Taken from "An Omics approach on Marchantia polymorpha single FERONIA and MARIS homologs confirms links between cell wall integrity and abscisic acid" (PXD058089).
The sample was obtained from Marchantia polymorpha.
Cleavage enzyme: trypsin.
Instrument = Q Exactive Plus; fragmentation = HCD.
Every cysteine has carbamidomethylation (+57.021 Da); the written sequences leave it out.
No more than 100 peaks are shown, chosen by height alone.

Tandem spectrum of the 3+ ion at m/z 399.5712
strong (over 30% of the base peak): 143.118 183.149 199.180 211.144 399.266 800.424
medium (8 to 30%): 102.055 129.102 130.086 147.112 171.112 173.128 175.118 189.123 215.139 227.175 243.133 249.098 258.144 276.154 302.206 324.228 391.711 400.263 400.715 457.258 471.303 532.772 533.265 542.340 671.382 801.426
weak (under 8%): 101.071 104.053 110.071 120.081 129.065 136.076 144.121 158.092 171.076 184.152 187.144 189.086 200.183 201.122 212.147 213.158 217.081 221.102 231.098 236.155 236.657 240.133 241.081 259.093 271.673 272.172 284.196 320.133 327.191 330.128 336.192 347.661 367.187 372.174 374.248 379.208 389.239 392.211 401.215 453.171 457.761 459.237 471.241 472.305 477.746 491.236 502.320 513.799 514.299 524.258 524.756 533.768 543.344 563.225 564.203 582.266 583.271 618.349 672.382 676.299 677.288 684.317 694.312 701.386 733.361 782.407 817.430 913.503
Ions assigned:
175.118  y1
374.248  y3
471.303  y4
236.155  y4++
542.340  y5
271.673  y5++
671.382  y6
336.192  y6++
800.424  y7
913.503  y8
457.258  y8++
513.799  y9++
171.112  b2
284.196  b3
158.092  y1-NH3
327.191  y6-H2O++
782.407  y7-H2O
391.711  y7-H2O++
143.118  a2
240.133  APA internal
330.128  EEA internal
372.174  IEE internal
102.055  imm(E)
144.121  a2 iso1
236.657  y4++ iso1
392.211  y7-H2O++ iso1
457.761  y8++ iso1
472.305  y4 iso1
514.299  y9++ iso1
543.344  y5 iso1
672.382  y6 iso1
801.426  y7 iso1
Top candidate: AVLIEEAPAKR
Est. probability: 0.99
Modifications: none
Monoisotopic mass: 1195.6925 Da
Backbone bonds with an ion: 8 of 10
From protein: CobQ/CobB/MinD/ParA nucleotide binding domain-containing protein (AXG93_4363s1030, A0A176W2N6)
Position in protein: 410-420
Organism: Marchantia polymorpha
Precursor neutral mass: 1195.692 Da
Residues whose order the peaks leave open: A1-V2, A9-K10
Further peaks fit a co-eluting peptide: IQHAEDLIEK, 3+, precursor 399.22. Ions: y1 147.112, y2 276.154, b3 379.208, y3 389.239, y4 502.320, b6 694.312, y7 817.430